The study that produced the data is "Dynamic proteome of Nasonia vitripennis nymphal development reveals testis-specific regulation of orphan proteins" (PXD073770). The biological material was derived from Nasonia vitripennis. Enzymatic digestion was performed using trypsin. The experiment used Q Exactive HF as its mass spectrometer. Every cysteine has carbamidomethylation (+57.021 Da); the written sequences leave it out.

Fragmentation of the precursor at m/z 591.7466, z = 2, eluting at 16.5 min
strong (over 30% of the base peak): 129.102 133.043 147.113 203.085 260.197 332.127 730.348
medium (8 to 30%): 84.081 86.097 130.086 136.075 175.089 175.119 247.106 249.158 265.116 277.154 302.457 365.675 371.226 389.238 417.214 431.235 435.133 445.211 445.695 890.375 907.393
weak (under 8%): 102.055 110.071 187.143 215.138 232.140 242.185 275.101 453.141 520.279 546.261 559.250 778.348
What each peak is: {"175.119": "y1", "232.140": "y2", "431.235": "y4", "546.261": "y5", "730.348": "y7", "365.675": "y7^2", "890.375": "y8", "445.695": "y8^2", "453.141": "b3", "275.101": "b2-H2O", "435.133": "b3-H2O", "102.055": "a1", "265.116": "a2", "133.043": "Imm-C(cam)", "136.075": "Imm-Y"}
Putative IDs: {"EYCPSDAQGR": "almost certain, 99%"}
PTMs: only the fixed ones; Formula: C47H71N15O19S; Matched intensity: 37%; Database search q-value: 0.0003; Source protein: RNA helicase (100680149, A0A7M7GCF6); Protein positions: 543-552; Taxon: Nasonia vitripennis; Observed mass: 1181.479 Da